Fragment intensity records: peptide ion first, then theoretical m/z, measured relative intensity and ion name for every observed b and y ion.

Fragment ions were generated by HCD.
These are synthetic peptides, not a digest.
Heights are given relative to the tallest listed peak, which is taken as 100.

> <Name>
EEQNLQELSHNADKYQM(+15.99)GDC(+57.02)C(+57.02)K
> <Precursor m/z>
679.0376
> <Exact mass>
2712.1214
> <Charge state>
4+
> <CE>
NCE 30
m/e | intensity (%) | label
:-: | :-: | :-:
147.113 | 11 | y(1)
259.092 | 23 | b(2)
467.174 | 23 | y(3)
548.218 | 23 | y(13)+++
577.229 | 39 | y(14)+++
603.241 | 16 | y(9)++
614.924 | 40 | y(15)+++
639.223 | 32 | y(5)
657.938 | 83 | y(16)+++
696.273 | 30 | y(11)++
700.624 | 100 | y(17)+++
738.319 | 98 | y(18)+++
753.294 | 31 | y(12)++
776.333 | 74 | y(19)+++
786.258 | 25 | y(6)
819.019 | 16 | y(20)+++
821.824 | 23 | y(13)++
865.340 | 38 | y(14)++
921.882 | 30 | y(15)++
986.403 | 24 | y(16)++
1050.433 | 15 | y(17)++
1077.380 | 20 | y(8)

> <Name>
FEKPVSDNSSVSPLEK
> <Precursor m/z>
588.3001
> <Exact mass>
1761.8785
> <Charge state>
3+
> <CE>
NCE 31
m/e | intensity (%) | label
:-: | :-: | :-:
147.113 | 49 | y(1)
276.155 | 13 | y(2)
277.118 | 25 | b(2)
287.166 | 6 | y(5)++
402.200 | 9 | b(7)++
459.222 | 10 | b(8)++
486.292 | 57 | y(4)
502.738 | 9 | b(9)++
573.324 | 100 | y(5)
601.334 | 8 | b(5)
672.393 | 52 | y(6)
743.891 | 15 | y(14)++
759.425 | 49 | y(7)
803.393 | 22 | b(7)
846.457 | 22 | y(8)
917.436 | 10 | b(8)

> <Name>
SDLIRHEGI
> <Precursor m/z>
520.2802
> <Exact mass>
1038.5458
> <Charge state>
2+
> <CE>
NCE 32
m/e | intensity (%) | label
:-: | :-: | :-:
132.102 | 31 | y(1)
189.123 | 17 | y(2)
203.066 | 45 | b(2)
316.150 | 40 | b(3)
361.701 | 29 | b(6)++
362.709 | 21 | y(6)++
419.251 | 89 | y(7)++
426.222 | 67 | b(7)++
454.733 | 80 | b(8)++
455.225 | 44 | y(4)
476.764 | 38 | y(8)++
585.336 | 54 | b(5)
611.326 | 82 | y(5)
722.394 | 59 | b(6)
724.410 | 100 | y(6)
837.494 | 58 | y(7)
851.437 | 16 | b(7)
908.458 | 15 | b(8)
952.521 | 12 | y(8)

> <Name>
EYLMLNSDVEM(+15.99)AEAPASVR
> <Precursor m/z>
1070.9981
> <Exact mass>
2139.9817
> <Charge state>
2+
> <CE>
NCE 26
m/e | intensity (%) | label
:-: | :-: | :-:
175.119 | 7 | y(1)
293.113 | 14 | b(2)
406.197 | 59 | b(3)
529.309 | 100 | y(5)
537.238 | 19 | b(4)
600.346 | 41 | y(6)
729.389 | 16 | y(7)
800.426 | 23 | y(8)
1076.504 | 39 | y(10)
1290.599 | 25 | y(12)
1377.631 | 40 | y(13)
1491.674 | 67 | y(14)
1604.758 | 30 | y(15)

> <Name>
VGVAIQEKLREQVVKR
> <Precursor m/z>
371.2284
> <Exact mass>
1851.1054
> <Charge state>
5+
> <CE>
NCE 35
m/e | intensity (%) | label
:-: | :-: | :-:
157.097 | 35 | b(2)
175.119 | 83 | y(1)
201.645 | 1 | y(3)++
251.179 | 1 | y(4)++
256.166 | 10 | b(3)
303.214 | 15 | y(2)
315.208 | 1 | y(5)++
327.203 | 5 | b(4)
343.217 | 1 | y(8)+++
379.730 | 1 | y(6)++
385.916 | 3 | y(9)+++
402.282 | 18 | y(3)
428.930 | 1 | y(10)+++
457.780 | 17 | y(7)++
471.616 | 4 | y(11)+++
501.351 | 10 | y(4)
509.311 | 10 | y(12)+++
514.322 | 34 | y(8)++
532.990 | 8 | y(13)+++
578.370 | 39 | y(9)++
629.409 | 5 | y(5)
642.891 | 60 | y(10)++
706.920 | 100 | y(11)++
758.452 | 6 | y(6)
763.462 | 4 | y(12)++
798.981 | 1 | y(13)++
1223.711 | 1 | b(11)

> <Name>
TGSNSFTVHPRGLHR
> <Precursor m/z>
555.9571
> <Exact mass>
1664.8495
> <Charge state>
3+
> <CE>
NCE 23
m/e | intensity (%) | label
:-: | :-: | :-:
159.076 | 36 | b(2)
175.119 | 9 | y(1)
246.108 | 10 | b(3)
360.151 | 8 | b(4)
368.222 | 31 | y(6)++
436.752 | 35 | y(7)++
447.183 | 6 | b(5)
486.286 | 11 | y(8)++
536.810 | 80 | y(9)++
610.344 | 100 | y(10)++
653.860 | 100 | y(11)++
710.881 | 90 | y(12)++
746.376 | 9 | b(14)++
754.397 | 93 | y(13)++
782.908 | 33 | y(14)++
931.427 | 7 | b(9)

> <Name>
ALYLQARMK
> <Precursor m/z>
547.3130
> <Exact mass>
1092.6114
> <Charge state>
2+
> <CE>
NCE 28
m/e | intensity (%) | label
:-: | :-: | :-:
147.113 | 73 | y(1)
185.128 | 49 | b(2)
278.153 | 12 | y(2)
348.192 | 47 | b(3)
373.721 | 14 | y(6)++
434.254 | 11 | y(3)
455.252 | 90 | y(7)++
461.276 | 8 | b(4)
505.292 | 38 | y(4)
511.794 | 30 | y(8)++
633.350 | 79 | y(5)
746.434 | 82 | y(6)
816.473 | 9 | b(7)
909.497 | 100 | y(7)